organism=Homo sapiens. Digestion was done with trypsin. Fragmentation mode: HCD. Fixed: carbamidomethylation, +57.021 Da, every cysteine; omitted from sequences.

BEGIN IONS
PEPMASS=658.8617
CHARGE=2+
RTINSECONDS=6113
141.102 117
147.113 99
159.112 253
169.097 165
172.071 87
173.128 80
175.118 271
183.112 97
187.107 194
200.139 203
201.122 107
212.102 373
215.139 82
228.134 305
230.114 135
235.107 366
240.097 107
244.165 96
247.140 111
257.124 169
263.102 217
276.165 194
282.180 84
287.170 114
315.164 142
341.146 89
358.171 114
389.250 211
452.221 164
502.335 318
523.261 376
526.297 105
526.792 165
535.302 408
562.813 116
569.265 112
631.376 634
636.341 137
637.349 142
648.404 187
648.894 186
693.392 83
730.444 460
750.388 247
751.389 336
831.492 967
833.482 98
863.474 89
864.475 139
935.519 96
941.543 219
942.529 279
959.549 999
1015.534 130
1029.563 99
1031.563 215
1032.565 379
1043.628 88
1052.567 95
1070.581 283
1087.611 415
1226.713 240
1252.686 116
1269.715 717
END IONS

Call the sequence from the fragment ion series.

The neutral mass is 1315.709 Da for the 2+ precursor at m/z 658.8617.

We read the y series from the C-terminus, starting from water plus a proton (19.018):
y1 175.118: +156.100 = R
y2 276.165: +101.047 = T
y3 389.250: +113.085 = L/I
y4 502.335: +113.085 = L/I
y5 631.376: +129.041 = E
y6 730.444: +99.068 = V
y7 831.492: +101.048 = T
y8 959.549: +128.057 = Q
y9 1087.611: +128.062 = Q
Spacing between the final y ion and MH+: 229.11 = a gap that could be Q + T

With a proton (1.007) as the starting point, the b ladder from the N-terminus reads:
b2 230.114: +229.107 = a gap that could be Q + T
b3 358.171: +128.057 = Q

That gives <229.107>QQTVELLTR; these steps do not settle the rest. L stands for leucine or isoleucine, which have the same mass.

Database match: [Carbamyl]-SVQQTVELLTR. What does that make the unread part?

[Carbamyl]-SV accounts for the 229.107 gap (calc. 229.106).
The whole peptide comes to 1315.710 Da, against 1315.709 measured.

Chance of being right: 99%
Peaks accounted for: 173.128: int TV-CO, 175.118: y1+, 183.112: int TV-H2O, 200.139: int VQ-CO, 201.122: int TV, 212.102: b2-H2O+, 215.139: int LT, 228.134: int VQ, 230.114: b2+, 257.124: int QQ, 276.165: y2+, 341.146: b3-NH3+, 358.171: b3+, 389.250: y3+, 502.335: y4+, 535.302: y9-H2O++, 569.265: b5-H2O+, 631.376: y5+, 730.444: y6+, 831.492: y7+, 941.543: y8-H2O+, 942.529: y8-NH3+, 959.549: y8+, 1070.581: y9-NH3+, 1087.611: y9+